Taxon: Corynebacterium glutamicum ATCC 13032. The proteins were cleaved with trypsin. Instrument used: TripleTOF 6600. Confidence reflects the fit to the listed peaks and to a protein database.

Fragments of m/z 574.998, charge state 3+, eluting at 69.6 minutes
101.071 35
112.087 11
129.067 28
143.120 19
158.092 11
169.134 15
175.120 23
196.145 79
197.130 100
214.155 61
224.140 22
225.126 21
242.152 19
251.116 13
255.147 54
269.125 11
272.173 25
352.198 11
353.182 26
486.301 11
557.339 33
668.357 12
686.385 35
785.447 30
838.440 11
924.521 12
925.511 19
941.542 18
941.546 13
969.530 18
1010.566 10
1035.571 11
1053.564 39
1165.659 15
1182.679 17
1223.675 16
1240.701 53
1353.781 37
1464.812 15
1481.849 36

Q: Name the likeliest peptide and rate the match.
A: QIQLGIERVEATLPR
How sure: 99%

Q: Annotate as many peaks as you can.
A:
m/z 175.120: y1 +R
m/z 272.173: y2 +P
m/z 486.301: y4 +TL
m/z 557.339: y5 +A
m/z 686.385: y6 +E
m/z 785.447: y7 +V
m/z 941.546: y8 +R
m/z 1240.701: y11 +GIE
m/z 1353.781: y12 +L
m/z 1481.849: y13 +Q
m/z 242.152: b2 +QI
m/z 158.092: y1-NH3
m/z 255.147: y2-NH3
m/z 924.521: y8-NH3
m/z 1053.564: y9-NH3
m/z 1165.659: y10-H2O
m/z 1223.675: y11-NH3
m/z 1464.812: y13-NH3
m/z 224.140: b2-H2O
m/z 225.126: b2-NH3
m/z 352.198: b3-H2O
m/z 353.182: b3-NH3
m/z 101.071: a1
m/z 214.155: a2
m/z 112.087: R-NH3 immonium

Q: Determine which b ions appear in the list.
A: b2.

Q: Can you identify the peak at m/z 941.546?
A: m/z 941.546 is identified as y8, representing the last 8 residues (RVEATLPR), charge 1+.

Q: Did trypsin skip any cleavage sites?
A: Yes: after R8 (1 in all).

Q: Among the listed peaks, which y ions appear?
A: y1, y2, y4, y5, y6, y7, y8, y11, y12 and y13.